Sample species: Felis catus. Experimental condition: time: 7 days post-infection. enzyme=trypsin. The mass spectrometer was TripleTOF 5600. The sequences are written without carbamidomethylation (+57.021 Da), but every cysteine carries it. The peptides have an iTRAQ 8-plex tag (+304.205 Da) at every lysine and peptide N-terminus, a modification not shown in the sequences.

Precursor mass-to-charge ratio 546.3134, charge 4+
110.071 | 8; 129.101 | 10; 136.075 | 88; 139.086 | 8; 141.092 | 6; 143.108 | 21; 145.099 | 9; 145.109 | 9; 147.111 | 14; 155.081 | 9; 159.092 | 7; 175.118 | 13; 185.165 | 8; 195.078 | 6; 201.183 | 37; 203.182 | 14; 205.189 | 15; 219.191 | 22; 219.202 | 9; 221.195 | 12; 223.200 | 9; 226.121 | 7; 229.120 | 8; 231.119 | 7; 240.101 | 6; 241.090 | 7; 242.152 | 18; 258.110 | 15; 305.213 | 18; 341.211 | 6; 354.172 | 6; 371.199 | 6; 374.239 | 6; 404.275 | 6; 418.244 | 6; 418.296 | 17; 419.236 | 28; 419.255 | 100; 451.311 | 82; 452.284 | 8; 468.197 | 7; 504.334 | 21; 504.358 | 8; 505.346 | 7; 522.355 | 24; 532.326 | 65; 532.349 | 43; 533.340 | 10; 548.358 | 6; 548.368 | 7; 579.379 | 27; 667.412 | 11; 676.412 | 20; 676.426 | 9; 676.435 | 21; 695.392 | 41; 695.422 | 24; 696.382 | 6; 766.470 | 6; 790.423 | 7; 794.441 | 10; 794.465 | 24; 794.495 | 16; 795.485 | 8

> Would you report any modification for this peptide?
No.

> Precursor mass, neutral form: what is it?
Subtract 1.00728 from the m/z and multiply the result by 4: 2181.224 Da.

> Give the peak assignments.
y(1) (451.311), y(2) (522.355), y(3) (579.379), y(4) (676.426), b(1) (419.255), b(2) (532.349), b(3) (695.392), b(4) (794.465), a(3) (667.412), a(4) (766.470), internal PG (155.081), internal QE (258.110), imm Y (136.075), intact tag (305.213)

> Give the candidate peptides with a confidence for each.
NIYVLQELDNPGAK (prob. 0.99)

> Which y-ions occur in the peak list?
y1, y2, y3 and y4.

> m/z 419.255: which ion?
m/z 419.255 is assigned as b(1), that is, the first residue (N), charge 1+.

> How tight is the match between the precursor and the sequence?
Referenced to the computed m/z of 546.3136, the error is -0.5 ppm.